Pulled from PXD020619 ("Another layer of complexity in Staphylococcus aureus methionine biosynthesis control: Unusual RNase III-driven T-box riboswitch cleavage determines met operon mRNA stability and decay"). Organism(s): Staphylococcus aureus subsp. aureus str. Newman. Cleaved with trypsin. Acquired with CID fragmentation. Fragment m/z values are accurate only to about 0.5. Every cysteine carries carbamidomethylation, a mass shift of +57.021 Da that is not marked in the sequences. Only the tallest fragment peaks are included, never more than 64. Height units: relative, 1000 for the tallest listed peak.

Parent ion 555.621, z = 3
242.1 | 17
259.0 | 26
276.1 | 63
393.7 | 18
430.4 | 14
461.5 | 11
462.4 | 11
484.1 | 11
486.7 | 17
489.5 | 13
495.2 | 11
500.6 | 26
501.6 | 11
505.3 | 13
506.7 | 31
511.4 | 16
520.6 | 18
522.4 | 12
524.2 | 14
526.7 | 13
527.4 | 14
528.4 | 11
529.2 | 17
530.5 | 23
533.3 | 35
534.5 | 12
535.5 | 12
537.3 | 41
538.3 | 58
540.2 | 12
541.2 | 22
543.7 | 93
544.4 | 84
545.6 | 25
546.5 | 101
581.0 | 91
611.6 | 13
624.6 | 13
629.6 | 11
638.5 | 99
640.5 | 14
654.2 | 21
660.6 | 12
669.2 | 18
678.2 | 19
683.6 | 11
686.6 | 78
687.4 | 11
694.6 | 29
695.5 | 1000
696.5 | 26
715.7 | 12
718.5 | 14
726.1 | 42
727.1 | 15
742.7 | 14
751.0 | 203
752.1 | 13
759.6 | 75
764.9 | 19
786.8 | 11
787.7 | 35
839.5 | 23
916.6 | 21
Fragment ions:
  530.5 y(10)++
  581.0 y(11)++ +T
  638.5 y(12)++ +D
  695.5 y(13)++ +N
  506.7 y(14)+++ +Q
  276.1 b(2) +FQ
  259.0 b(2)-NH3
  751.0 b(14)-H2O++ or y(14)-NH3++
Sequences that fit:
#1 FQNDTSGELKDAVLK - 99%
Modified residues: none | Intensity explained: 53% | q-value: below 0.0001 | Source protein: Probable CtpA-like serine protease (SAV1420, Q99U67) | Position in protein: 240-254 | Species: Staphylococcus aureus | Order not fixed by the main ion series: S6-K15